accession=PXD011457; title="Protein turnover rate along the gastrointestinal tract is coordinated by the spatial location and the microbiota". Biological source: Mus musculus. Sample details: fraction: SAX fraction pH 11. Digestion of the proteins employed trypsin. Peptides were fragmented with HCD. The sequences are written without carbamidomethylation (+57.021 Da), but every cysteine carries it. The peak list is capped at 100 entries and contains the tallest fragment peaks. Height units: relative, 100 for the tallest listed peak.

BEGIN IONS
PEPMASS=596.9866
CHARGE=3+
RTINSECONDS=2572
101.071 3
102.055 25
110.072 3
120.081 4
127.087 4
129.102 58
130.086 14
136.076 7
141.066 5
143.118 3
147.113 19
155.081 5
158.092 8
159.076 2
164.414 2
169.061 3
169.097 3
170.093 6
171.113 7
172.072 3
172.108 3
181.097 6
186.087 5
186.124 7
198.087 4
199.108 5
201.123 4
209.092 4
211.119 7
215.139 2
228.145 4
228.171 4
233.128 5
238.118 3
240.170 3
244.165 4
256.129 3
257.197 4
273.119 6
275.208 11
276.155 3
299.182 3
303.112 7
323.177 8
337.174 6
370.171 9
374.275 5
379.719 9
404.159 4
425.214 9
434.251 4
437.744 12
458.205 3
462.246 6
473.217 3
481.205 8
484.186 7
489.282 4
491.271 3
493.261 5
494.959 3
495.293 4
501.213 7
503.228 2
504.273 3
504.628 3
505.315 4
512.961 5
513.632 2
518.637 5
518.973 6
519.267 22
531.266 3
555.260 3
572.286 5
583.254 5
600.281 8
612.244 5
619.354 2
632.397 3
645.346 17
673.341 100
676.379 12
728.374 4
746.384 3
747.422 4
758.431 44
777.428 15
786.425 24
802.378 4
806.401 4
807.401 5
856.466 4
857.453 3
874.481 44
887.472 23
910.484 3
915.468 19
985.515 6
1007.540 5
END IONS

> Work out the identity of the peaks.
147.113 y1, 275.208 y2, 374.275 y3, 505.315 y4, 619.354 y5, 676.379 y6, 777.428 y7, 874.481 y8, 437.744 y8²⁺, 228.145 b2, 299.182 b3, 462.246 b4, 519.267 b5, 673.341 b7, 337.174 b7²⁺, 786.425 b8, 915.468 b9, 129.102 y1-H2O, 130.086 y1-NH3, 257.197 y2-H2O, 856.466 y8-H2O, 857.453 y8-NH3, 985.515 y9-H2O, 493.261 y9-H2O²⁺, 211.119 b2-NH3, 434.251 a4, 491.271 a5, 645.346 a7, 758.431 a8, 887.472 a9, 127.087 internal GP-CO, 141.066 internal TG-H2O, 143.118 internal GI-CO, 155.081 internal GP, 159.076 internal TG, 171.113 internal GI, 172.072 internal GN, 181.097 internal PT-H2O, 199.108 internal PT, 228.171 internal VK, 238.118 internal PTG-H2O, 256.129 internal PTG, 273.119 internal TGN, 303.112 internal GNM, 370.171 internal PTGN, 404.159 internal TGNM, 501.213 internal PTGNM, 600.281 internal PTGNMV, 102.055 Imm-E, 136.076 Imm-Y

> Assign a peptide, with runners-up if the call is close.
ARAYGPGIEPTGNMVKK 99%

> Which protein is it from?
Filamin-A (Flna, Q8BTM8), residues 284 to 300.

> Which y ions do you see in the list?
y1, y2, y3, y4, y5, y6, y7 and y8.

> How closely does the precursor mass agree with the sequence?
+1.5 ppm, based on a calculated m/z of 596.9857.

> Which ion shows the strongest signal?
m/z 673.341 is identified as b7, representing the first 7 residues (ARAYGPG), charge 1+.